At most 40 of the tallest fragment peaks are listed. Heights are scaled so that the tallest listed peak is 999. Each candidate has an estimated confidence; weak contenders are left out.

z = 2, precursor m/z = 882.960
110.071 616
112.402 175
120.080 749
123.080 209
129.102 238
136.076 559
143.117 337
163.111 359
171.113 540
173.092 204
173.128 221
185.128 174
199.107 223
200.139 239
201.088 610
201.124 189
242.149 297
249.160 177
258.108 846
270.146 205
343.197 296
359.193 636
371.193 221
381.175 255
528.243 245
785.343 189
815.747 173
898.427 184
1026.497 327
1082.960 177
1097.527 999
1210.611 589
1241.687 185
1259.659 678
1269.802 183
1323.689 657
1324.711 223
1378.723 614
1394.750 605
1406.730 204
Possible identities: {"AEGIALLAQLGAEFPTAA + a sodium ion in place of a proton (+21.982 Da) (site open)": "probable, 90%"}
Source protein: Carboxylic ester hydrolase (CERSUDRAFT_118502, M2R1N1)
Location: 536-553
Protein's organism: Ceriporiopsis subvermispora
Observed mass: 1763.905 Da
Annotation:
- 359.193: y_4
- 785.343: y_8
- 898.427: y_9
- 1026.497: y_10
- 1097.527: y_11
- 1210.611: y_12
- 1323.689: y_13
- 1394.750: y_14
- 201.088: b_2
- 258.108: b_3
- 371.193: b_4
- 1259.659: b_13
- 1406.730: b_14
- 173.092: a_2
- 343.197: a_4
- 143.117: internal GI-CO
- 171.113: internal GI
- 185.128: internal IA
- 199.107: internal PT
- 242.149: internal QL
- 270.146: internal PTA
- 120.080: immonium F

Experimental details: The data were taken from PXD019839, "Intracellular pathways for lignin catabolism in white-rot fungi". Species listed for the study: Trametes versicolor and Gelatoporia subvermispora. The protein sample was treated with trypsin for digestion. Spectrometer: Q Exactive.